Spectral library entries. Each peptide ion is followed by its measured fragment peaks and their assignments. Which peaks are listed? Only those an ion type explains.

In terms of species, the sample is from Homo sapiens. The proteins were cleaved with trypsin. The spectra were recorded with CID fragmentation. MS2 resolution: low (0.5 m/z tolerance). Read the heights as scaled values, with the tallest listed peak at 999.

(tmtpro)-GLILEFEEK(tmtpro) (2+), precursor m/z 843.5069
588.48 <999> [b3]
451.38 <784> [y1]
1098.75 <601> [y6]
475.34 <496> [b2]
589.45 <478> [b3 M+1]
856.58 <431> [y4]
985.51 <413> [y5]
580.42 <408> [y2]
701.63 <402> [b4]
Match probability: 0.99

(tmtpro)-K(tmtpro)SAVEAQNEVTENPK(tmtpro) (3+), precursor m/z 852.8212
1005.25 <999> [b13++]
548.52 <705> [y2]
783.59 <660> [b9++]
833.18 <622> [b10++]
948.17 <420> [b12++]
892.70 <382> [y5]
939.29 <361> [b12-H2O++]
662.60 <288> [y3]
661.94 <253> [b7++]
883.72 <228> [b11++]
791.70 <207> [y4]
451.42 <174> [y1]
719.23 <128> [b8++]
Match probability: 0.99

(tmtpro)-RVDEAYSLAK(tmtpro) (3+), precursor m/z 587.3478
522.49 <999> [y2]
338.37 <945> [b3++]
655.54 <907> [b9++]
619.95 <736> [b8++]
451.41 <656> [y1]
520.03 <520> [b6++]
722.52 <470> [y4]
563.37 <384> [b7++]
402.87 <299> [b4++]
Match probability: 0.99

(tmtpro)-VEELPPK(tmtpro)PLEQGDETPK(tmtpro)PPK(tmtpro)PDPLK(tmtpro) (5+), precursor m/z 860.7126
661.68 <999> [y3]
775.65 <288> [b4]
451.45 <138> [y1]
1015.56 <111> [y10++]
Match probability: 0.99

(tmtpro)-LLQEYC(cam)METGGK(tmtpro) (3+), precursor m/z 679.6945
508.51 <999> [y2]
565.55 <911> [y3]
756.48 <861> [b10-H2O++]
736.95 <583> [b9++]
794.25 <570> [b11++]
451.43 <445> [y1]
666.61 <355> [y4]
686.69 <273> [b8++]
556.55 <264> [b6++]
951.73 <247> [b5]
659.56 <237> [b3]
509.50 <224> [y2 M+1]
1111.84 <200> [b6]
667.68 <198> [y4 M+1]
566.58 <193> [y3 M+1]
788.66 <165> [b4]
476.56 <137> [b5++]
952.79 <133> [b5 M+1]
1112.82 <124> [b6 M+1]
454.96 <111> [y6-H2O++]
674.02 <101> [parent-H2O+++]
777.64 <100> [y5-H2O]
621.80 <90> [b7++]
765.39 <89> [b10++]
452.45 <84> [y1 M+1]
789.59 <84> [b4 M+1]
Match probability: 0.99